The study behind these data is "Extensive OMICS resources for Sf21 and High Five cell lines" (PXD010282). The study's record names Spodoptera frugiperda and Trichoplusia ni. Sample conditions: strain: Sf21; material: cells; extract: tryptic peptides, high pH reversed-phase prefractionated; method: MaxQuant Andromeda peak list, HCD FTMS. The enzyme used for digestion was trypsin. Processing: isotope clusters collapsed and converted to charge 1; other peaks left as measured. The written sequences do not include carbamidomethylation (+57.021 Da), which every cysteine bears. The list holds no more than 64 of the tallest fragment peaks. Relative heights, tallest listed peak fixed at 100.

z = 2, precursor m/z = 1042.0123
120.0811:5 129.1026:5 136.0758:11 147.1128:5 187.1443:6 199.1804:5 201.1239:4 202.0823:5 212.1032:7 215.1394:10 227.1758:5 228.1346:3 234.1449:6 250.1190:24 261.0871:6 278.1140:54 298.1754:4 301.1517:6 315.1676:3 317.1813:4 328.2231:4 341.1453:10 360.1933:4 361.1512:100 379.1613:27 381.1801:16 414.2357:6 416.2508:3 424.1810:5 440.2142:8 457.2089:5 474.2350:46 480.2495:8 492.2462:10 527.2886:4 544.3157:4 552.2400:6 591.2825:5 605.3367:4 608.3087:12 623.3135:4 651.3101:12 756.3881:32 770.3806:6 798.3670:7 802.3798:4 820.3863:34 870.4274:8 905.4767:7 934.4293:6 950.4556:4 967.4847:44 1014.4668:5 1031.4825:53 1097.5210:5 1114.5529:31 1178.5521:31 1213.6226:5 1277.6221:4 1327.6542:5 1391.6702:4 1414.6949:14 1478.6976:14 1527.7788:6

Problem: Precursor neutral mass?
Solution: 2082.010 Da, which is the difference m/z − 1.00728 multiplied by 2.

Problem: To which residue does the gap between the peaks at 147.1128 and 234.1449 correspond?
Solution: That is a gap of 87.0321, so it matches serine (S) (residue mass 87.0320).

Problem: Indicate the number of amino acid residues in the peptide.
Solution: Residue count: 18.

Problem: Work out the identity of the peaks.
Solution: 147.11 [y1], 234.14 [y2], 381.18 [y3], 480.25 [y4], 608.31 [y5], 820.39 [y7], 934.43 [y8], 1031.48 [y9], 1178.55 [y10], 1277.62 [y11], 1391.67 [y12], 1478.70 [y13], 278.11 [b2], 379.16 [b3], 492.25 [b4], 605.34 [b5], 905.48 [b8], 129.10 [y1-18], 317.18 [y3-64], 416.25 [y4-64], 591.28 [y5-17], 756.39 [y7-64], 802.38 [y7-18], 870.43 [y8-64], 967.48 [y9-64], 1014.47 [y9-17], 1114.55 [y10-64], 1213.62 [y11-64], 1414.69 [y13-64], 1527.78 [y14-64], 261.09 [b2-17], 361.15 [b3-18], 474.24 [b4-18], 250.12 [a2], 187.14 [internal TI-28], 199.18 [internal II-28], 201.12 [internal IS], 202.08 [internal SN], 212.10 [internal PN], 215.14 [internal TI], 227.18 [internal II], 228.13 [internal QV], 301.15 [internal SNV], 315.17 [internal ISN], 328.22 [internal TII], 341.15 [internal PDQ], 414.24 [internal ISNV], 424.18 [internal PNPD], 440.21 [internal PDQV], 552.24 [internal PNPDQ], 651.31 [internal PNPDQV], 120.08 [immonium F], 136.08 [immonium Y]

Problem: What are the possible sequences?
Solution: NYTIISNVFPNPDQVM[+15.9949]SK (almost certain, 99%)

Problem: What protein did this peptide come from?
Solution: Exocyst complex component 5 (LOC118275830, A0A9R0DE52, Spodoptera frugiperda), residues 259 to 276.

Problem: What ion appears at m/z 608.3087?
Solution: The ion at m/z 608.3087 is y5, corresponding to the last 5 residues (QVMSK), charge 1+.